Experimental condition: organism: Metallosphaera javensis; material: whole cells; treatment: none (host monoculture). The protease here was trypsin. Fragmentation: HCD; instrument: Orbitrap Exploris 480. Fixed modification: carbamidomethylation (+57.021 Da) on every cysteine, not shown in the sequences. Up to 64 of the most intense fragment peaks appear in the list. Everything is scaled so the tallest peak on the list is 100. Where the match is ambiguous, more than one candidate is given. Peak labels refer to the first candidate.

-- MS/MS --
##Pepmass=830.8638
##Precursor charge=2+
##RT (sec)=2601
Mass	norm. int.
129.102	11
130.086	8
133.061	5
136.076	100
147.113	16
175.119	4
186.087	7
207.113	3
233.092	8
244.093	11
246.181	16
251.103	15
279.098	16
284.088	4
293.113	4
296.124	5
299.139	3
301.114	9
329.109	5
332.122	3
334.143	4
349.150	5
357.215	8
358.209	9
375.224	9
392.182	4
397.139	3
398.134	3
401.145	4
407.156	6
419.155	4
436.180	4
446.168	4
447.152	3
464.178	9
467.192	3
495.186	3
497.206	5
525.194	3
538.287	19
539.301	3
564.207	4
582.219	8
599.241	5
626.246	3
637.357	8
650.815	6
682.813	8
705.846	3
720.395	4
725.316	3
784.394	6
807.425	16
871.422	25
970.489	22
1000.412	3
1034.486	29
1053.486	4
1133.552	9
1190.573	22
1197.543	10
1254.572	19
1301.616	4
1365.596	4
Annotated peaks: 147.11 -> y1 +K, 246.18 -> y2 +V, 375.22 -> y3 +E, 538.29 -> y4 +Y, 637.36 -> y5 +V, 784.39 -> y6 +M(ox), 871.42 -> y7 +S, 1034.49 -> y8 +Y, 1197.54 -> y9 +Y, 1254.57 -> y10 +G, 279.10 -> b2 +YD, 407.16 -> b3 +Q, 464.18 -> b4 +G, 129.10 -> y1-H2O, 130.09 -> y1-NH3, 357.22 -> y3-H2O, 720.40 -> y6-CH4SO, 807.43 -> y7-CH4SO, 970.49 -> y8-CH4SO, 1133.55 -> y9-CH4SO, 1190.57 -> y10-CH4SO, 1365.60 -> y11-NH3, 682.81 -> y11-H2O^2, 446.17 -> b4-H2O, 447.15 -> b4-NH3, 251.10 -> a2, 436.18 -> a4, 186.09 -> int(QG), 244.09 -> int(DQ), 293.11 -> int(YE), 301.11 -> int(DQG), 334.14 -> int(SM(ox)V), 349.15 -> int(QGY), 392.18 -> int(VYE), 497.21 -> int(YSM(ox)V), 136.08 -> imm. Y
Rank 1: YDQGYYSM(ox)VYEVK
ID confidence: 99%
Other candidates: n/a
Modified residues: oxidation on M8; Calculated mass: 1659.7127 Da; Share of listed intensity explained: 80%; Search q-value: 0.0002; Measured neutral mass: 1659.713 Da